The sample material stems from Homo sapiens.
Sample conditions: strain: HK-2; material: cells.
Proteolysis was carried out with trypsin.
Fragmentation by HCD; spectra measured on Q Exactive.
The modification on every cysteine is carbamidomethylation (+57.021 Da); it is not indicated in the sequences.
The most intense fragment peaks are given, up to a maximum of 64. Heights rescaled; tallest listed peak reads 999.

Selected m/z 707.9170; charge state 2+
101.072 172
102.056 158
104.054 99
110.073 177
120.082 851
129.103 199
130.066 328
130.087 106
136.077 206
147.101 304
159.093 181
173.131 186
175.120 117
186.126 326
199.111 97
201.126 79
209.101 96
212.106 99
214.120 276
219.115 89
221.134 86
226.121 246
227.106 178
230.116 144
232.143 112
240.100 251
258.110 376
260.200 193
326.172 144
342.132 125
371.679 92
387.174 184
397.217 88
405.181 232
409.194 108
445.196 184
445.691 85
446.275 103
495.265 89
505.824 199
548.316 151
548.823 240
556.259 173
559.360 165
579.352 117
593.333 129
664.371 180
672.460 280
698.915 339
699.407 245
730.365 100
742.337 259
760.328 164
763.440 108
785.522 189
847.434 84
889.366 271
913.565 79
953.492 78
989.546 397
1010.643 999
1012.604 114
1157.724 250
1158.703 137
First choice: QEFPQILTLIGR (0.99)
Modifications: none; Chemical formula: C65H107N17O18; Explained intensity: 40%; Bonds covered: 6 of 11; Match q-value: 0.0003; Protein: Endoplasmic reticulum aminopeptidase 1 (ERAP1, Q9NZ08); Species: Homo sapiens
Peak labels: 101.072 = a1 | 102.056 = immonium E | 120.082 = immonium F | 175.120 = y1 | 230.116 = a2 | 232.143 = y2 | 240.100 = b2-H2O | 258.110 = b2 | 387.174 = b3-H2O | 405.181 = b3 | 505.824 = y9++ | 559.360 = y5 | 579.352 = y10++ | 698.915 = prec-H2O++ | 699.407 = prec-NH3++ | 785.522 = y7 | 1010.643 = y9 | 1157.724 = y10